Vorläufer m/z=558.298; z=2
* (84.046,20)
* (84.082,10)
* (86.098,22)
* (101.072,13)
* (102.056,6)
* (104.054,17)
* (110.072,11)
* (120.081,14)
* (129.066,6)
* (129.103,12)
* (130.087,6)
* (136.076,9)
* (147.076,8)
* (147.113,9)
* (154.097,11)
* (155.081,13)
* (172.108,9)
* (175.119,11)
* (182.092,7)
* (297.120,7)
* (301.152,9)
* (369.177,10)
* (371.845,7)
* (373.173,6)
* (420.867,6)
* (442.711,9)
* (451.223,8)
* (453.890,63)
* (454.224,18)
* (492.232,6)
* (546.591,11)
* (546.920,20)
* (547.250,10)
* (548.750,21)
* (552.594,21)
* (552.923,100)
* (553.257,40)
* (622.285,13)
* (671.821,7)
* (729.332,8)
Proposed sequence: (cam)-SSMSGLHLVK
Estimated probability: 20%
Other contenders: SSMSGLH(cam)LVK 15%
Localization is not certain.
Observed mass: 1114.581 Da
Annotation (first sequence): L/I immonium 86.098, M immonium 104.054, y1-H2O 129.103, H immonium 110.072, K-NH3 immonium 84.082, y1 147.113, y1-NH3 130.087

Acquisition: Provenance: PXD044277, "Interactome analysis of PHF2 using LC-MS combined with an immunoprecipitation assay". Origin (species): Homo sapiens. Recorded for this sample: strain: HepG2; material: cells; genotype: overexpression of Flag/SBP-tagged PHF2; extract: streptavidin affinity pull-down; treatment: bait: Flag/SBP-PHF2. Digestion was done with trypsin. MS instrument: Q Exactive | fragmentation: HCD.